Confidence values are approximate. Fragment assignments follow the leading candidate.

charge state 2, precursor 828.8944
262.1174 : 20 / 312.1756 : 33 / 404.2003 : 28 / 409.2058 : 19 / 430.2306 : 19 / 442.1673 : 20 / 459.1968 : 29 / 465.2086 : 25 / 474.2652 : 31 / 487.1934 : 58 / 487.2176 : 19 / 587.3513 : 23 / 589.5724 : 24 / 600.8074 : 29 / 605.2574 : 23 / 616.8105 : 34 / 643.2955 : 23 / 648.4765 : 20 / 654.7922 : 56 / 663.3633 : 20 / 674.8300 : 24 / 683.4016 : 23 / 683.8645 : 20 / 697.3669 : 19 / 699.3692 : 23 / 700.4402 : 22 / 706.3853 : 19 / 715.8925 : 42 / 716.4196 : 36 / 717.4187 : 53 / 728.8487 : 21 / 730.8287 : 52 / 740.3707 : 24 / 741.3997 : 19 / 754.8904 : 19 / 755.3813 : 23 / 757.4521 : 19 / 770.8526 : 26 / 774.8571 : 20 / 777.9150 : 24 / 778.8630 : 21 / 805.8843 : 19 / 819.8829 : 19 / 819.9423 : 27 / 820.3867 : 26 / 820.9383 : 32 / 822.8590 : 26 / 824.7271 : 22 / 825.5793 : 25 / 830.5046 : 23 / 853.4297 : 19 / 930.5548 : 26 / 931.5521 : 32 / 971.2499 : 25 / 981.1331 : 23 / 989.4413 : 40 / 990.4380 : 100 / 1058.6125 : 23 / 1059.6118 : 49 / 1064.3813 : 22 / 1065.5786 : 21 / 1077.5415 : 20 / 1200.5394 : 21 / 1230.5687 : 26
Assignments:
312.18  y2
989.44  y8
1230.57  y10
730.83  y12++
853.43  b8
409.21  b4-H2O
819.88  precursor-H2O++
820.39  precursor-NH3++
Suggested sequence: PVTELQGQTDFEHR
Chance of being right: 50%
Observed mass: 1655.774 Da

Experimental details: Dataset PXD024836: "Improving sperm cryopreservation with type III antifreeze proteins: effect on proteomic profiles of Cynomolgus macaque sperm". Conditions of this sample: organism: Macaca fascicularis; material: sperm. The proteins had been digested by trypsin. These spectra were measured on timsTOF Pro.